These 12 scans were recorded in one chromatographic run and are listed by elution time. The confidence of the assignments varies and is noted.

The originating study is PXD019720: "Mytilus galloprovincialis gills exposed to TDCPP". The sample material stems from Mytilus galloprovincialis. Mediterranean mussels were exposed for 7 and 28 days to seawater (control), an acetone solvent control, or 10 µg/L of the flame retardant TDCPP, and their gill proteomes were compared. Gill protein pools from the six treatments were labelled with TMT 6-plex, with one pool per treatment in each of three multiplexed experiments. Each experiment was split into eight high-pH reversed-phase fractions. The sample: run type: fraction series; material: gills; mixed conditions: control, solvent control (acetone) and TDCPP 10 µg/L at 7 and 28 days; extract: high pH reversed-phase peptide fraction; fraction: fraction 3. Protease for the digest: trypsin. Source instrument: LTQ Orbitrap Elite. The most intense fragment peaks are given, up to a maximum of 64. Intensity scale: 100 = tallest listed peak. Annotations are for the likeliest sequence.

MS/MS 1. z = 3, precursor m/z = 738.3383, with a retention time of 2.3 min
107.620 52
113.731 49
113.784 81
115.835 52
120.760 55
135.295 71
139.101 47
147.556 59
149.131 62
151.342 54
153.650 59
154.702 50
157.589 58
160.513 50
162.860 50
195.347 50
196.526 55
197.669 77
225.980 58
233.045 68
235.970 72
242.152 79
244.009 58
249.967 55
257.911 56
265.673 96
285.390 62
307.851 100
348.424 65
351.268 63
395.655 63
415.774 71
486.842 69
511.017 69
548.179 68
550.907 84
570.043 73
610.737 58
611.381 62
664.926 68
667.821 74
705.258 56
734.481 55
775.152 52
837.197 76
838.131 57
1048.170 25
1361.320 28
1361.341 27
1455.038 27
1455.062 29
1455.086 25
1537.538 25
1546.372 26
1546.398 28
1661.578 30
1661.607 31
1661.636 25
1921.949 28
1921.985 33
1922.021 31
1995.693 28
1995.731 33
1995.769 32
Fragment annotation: no assignments
Peptide matches: none found
Precursor neutral mass: 2211.993 Da

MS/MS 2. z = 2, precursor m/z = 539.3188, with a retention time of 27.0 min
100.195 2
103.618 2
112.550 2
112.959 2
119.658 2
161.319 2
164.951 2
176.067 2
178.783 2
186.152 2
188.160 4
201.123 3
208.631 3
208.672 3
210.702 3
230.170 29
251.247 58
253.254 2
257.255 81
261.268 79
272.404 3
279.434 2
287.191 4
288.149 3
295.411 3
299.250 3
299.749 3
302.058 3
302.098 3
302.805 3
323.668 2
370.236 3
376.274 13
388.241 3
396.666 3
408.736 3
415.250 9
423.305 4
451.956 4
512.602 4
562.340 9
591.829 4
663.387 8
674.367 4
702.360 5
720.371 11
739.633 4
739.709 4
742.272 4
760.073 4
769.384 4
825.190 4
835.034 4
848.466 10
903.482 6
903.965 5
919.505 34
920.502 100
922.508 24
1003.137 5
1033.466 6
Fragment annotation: no assignments
Peptide matches: no peptide assigned
Precursor neutral mass: 1076.623 Da

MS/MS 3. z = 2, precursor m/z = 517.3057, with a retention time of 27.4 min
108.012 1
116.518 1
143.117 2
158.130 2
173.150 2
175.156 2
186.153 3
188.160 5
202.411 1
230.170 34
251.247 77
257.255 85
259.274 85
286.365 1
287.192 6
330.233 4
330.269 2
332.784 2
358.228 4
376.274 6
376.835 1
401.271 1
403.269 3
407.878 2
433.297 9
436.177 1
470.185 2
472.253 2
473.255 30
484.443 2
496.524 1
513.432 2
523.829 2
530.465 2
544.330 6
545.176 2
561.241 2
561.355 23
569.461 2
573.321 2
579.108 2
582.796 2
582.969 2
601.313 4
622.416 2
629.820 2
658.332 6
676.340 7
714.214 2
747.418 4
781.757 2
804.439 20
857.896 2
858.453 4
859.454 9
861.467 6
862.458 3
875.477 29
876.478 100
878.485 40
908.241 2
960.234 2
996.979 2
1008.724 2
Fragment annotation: no assignments
Peptide matches: unidentified
Precursor neutral mass: 1032.597 Da

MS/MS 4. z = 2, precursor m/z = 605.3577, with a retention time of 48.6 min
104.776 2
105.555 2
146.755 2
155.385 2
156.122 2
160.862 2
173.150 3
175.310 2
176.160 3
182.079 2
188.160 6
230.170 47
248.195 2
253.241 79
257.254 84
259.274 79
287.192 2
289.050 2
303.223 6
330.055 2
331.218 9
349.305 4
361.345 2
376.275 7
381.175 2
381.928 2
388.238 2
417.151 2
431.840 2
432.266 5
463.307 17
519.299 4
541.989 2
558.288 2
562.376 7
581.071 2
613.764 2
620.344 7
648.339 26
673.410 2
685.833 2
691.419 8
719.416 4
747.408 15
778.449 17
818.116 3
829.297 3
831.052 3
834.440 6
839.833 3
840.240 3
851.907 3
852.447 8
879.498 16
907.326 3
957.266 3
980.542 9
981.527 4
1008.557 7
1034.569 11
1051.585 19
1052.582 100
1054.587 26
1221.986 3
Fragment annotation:
| m/z | ion |
|---|---|
| 230.170 | cleaved tag |
| 303.223 | a1+ |
| 331.218 | b1+ |
| 376.275 | y1+ |
| 432.266 | b2+ |
| 463.307 | y2+ |
| 519.299 | b3+ |
| 562.376 | y3+ |
| 620.344 | a4+ |
| 648.339 | b4+ |
| 673.410 | y4-H2O+ |
| 691.419 | y4+ |
| 719.416 | a5+ |
| 747.408 | b5+ |
| 778.449 | y5+ |
| 834.440 | b6+ |
| 879.498 | y6+ |
Peptide matches:
1. [TMT6plex]-TTSEVSK[TMT6plex], fairly confident, 90%
PTMs: a TMT 6/10/11-plex tag on the N-terminus and a TMT 6/10/11-plex tag on K7 | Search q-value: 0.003 | Precursor neutral mass: 1208.701 Da | Order taken from the database: none

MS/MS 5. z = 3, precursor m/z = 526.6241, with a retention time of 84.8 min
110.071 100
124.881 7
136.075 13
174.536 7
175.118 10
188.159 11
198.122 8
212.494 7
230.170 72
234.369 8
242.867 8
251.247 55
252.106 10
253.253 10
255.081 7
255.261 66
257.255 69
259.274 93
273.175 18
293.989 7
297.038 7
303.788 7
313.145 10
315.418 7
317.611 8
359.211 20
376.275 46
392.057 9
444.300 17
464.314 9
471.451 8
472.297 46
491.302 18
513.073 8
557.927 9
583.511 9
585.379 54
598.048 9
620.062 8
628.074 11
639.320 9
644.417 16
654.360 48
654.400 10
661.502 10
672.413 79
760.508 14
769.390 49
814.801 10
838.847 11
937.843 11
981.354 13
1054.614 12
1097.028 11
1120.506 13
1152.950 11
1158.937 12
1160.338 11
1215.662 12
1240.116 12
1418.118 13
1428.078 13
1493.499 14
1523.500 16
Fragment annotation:
| m/z | ion |
|---|---|
| 110.071 | immonium H |
| 136.075 | immonium Y |
| 230.170 | cleaved tag |
| 359.211 | b1+ |
| 376.275 | y1+ |
| 444.300 | a2+ |
| 472.297 | b2+ |
| 491.302 | y2+ |
| 585.379 | b3+ |
| 644.417 | a4+ |
| 654.360 | y3+ |
| 654.400 | b4-H2O+ |
| 672.413 | b4+ |
| 769.390 | y4+ |
Peptide matches:
1. [TMT6plex]-EILSHDYDK[TMT6plex], confident, 99%
PTMs: a TMT 6/10/11-plex tag on the N-terminus and a TMT 6/10/11-plex tag on K9 | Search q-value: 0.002 | Protein's organism: Mytilus galloprovincialis | Precursor neutral mass: 1576.850 Da | Order taken from the database: none

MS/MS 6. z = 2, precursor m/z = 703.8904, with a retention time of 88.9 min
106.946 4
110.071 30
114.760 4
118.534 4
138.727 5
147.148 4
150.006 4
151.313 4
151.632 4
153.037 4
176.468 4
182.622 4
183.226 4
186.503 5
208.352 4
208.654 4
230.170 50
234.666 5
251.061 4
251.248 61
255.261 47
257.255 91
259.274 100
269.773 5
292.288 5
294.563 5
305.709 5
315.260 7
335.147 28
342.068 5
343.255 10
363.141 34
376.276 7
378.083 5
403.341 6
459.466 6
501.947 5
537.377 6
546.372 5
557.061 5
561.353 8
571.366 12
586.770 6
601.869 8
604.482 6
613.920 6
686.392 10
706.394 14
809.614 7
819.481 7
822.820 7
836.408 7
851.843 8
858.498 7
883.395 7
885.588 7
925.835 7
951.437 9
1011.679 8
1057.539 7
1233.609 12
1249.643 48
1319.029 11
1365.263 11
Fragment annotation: no assignments
Peptide matches: no peptide assigned
Precursor neutral mass: 1405.766 Da

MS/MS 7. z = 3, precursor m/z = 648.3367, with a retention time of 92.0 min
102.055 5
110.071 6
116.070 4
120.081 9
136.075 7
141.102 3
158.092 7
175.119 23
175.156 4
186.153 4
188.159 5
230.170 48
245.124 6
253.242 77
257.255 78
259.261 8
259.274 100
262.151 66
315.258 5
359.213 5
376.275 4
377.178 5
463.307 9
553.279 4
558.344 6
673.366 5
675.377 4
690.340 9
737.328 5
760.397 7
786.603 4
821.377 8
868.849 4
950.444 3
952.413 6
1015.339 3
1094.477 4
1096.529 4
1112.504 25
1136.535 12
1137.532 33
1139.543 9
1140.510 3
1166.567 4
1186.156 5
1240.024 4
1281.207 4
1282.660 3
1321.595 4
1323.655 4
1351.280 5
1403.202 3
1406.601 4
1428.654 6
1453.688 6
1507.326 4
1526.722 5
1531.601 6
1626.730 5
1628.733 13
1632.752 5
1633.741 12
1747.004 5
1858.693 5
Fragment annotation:
| m/z | ion |
|---|---|
| 102.055 | immonium E |
| 136.075 | immonium Y |
| 158.092 | y1-NH3+ |
| 175.119 | y1+ |
| 230.170 | cleaved tag |
| 245.124 | y2-NH3+ |
| 262.151 | y2+ |
| 359.213 | b1+ |
| 377.178 | y3+ |
| 690.340 | y6+ |
| 821.377 | y7+ |
| 1112.504 | y9+ |
Peptide matches:
1. [TMT6plex]-EK[TMT6plex]DYQMALEDSR, fairly confident, 95%
PTMs: a TMT 6/10/11-plex tag on the N-terminus and a TMT 6/10/11-plex tag on K2 | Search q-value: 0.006 | Protein's organism: Mytilus galloprovincialis | Precursor neutral mass: 1941.988 Da | Order taken from the database: K2-D3, Y4-Q5, A7-E9

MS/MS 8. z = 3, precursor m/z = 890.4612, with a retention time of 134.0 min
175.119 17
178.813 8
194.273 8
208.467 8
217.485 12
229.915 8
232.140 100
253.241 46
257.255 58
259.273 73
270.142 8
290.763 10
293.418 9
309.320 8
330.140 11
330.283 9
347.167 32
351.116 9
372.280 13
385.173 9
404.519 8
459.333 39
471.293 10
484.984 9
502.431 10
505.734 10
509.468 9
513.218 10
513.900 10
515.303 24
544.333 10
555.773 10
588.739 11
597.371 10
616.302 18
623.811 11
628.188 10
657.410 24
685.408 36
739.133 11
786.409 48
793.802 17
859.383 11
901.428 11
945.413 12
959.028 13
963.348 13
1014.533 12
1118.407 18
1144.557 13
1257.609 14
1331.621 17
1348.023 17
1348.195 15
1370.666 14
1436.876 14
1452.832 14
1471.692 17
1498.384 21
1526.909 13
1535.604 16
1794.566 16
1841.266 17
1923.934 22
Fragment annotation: no assignments
Peptide matches: not identified
Precursor neutral mass: 2668.362 Da

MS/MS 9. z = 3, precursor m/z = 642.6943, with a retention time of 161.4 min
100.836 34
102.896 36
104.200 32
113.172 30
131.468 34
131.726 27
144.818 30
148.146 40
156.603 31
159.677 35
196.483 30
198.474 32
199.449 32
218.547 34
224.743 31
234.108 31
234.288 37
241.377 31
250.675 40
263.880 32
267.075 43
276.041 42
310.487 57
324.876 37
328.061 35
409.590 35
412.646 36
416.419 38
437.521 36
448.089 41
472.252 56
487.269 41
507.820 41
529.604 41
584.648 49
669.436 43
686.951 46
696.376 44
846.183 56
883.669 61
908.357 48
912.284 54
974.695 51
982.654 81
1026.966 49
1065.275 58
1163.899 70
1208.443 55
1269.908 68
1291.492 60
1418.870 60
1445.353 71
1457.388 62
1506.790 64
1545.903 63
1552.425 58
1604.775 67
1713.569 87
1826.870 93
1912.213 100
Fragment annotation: no assignments
Peptide matches: not identified
Precursor neutral mass: 1925.061 Da

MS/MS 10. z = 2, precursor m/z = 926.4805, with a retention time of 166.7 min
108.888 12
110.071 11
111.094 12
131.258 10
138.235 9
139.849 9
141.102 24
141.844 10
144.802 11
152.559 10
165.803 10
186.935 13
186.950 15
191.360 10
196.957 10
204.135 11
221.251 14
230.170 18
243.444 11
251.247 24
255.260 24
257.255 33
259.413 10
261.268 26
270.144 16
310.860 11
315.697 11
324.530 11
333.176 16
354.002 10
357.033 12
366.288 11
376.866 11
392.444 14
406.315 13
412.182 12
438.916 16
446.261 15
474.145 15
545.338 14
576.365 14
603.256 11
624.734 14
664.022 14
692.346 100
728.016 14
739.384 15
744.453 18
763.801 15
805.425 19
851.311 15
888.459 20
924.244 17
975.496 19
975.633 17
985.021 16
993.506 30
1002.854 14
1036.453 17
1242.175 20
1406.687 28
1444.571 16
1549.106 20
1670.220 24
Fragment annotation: no assignments
Peptide matches: no confident match
Precursor neutral mass: 1850.946 Da

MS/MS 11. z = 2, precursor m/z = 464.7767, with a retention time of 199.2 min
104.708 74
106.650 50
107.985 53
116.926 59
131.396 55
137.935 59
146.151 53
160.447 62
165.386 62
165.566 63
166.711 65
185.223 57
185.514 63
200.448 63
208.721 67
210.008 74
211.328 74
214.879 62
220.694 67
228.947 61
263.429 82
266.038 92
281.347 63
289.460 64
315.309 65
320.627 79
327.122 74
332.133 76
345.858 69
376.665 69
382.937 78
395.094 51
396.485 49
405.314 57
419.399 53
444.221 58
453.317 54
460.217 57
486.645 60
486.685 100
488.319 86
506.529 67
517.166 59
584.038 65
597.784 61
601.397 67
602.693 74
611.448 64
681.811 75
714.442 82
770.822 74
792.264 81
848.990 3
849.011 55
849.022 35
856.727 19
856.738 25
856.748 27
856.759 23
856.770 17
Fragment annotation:
| m/z | ion |
|---|---|
| 488.319 | y4+ |
| 601.397 | y5+ |
Peptide matches:
1. [Acetyl]-ADVLSILR, tentative, 40%
Precursor neutral mass: 927.539 Da

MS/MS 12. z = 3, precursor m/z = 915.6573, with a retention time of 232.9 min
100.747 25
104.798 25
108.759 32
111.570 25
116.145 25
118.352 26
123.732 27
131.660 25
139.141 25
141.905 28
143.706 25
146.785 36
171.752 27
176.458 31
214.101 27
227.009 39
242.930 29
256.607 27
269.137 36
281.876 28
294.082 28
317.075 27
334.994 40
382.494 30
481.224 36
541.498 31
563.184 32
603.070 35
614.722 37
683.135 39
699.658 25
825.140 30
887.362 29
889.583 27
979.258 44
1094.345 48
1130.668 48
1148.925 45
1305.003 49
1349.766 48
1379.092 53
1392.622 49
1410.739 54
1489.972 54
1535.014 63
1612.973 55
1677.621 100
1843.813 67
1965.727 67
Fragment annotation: no assignments
Peptide matches: not identified
Precursor neutral mass: 2743.950 Da